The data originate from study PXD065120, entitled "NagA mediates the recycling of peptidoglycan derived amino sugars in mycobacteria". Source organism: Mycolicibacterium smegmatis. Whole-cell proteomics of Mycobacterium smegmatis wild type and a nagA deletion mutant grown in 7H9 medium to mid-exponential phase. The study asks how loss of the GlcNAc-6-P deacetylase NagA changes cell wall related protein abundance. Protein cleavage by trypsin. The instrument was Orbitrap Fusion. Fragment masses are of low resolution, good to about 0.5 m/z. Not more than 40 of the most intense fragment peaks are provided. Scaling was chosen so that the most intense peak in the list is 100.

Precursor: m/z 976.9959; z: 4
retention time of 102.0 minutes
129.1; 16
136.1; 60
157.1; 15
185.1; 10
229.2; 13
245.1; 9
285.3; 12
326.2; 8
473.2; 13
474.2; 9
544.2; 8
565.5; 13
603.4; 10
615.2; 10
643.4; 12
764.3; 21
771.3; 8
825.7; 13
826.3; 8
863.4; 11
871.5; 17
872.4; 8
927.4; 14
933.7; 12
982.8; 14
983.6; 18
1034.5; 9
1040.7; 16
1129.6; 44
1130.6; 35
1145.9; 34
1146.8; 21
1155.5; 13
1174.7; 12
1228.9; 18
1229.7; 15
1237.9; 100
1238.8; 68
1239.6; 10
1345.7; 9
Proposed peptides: {"GVQPM(+15.99)LDAVIDYLPSPLDVESVQGHVPGKEDEVISR": 0.90}
Modifications: oxidation on M5 | Chemical formula: C171H274N44O58S | Calculated mass: 3903.9564 Da | Precursor mass error: -0.5 ppm | Explained intensity: 64% | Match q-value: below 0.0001
Assigned peaks: 129.1: a(2) | 136.1: immonium Y | 157.1: b(2) | 245.1: y(2)-NH3 | 285.3: b(3) | 565.5: y(10)^2 | 603.4: y(5) | 615.2: y(11)^2 | 764.3: y(21)^3 | 825.7: y(15)^2 or y(23)^3 | 863.4: y(24)^3 | 927.4: b(9) | 933.7: y(17)^2 | 982.8: y(18)^2 | 1040.7: b(10) or y(19)^2 | 1129.6: y(10) | 1130.6: y(10)+i | 1145.9: y(21)^2 | 1155.5: b(11) | 1228.9: y(11) or y(23)-H2O^2 | 1237.9: y(23)^2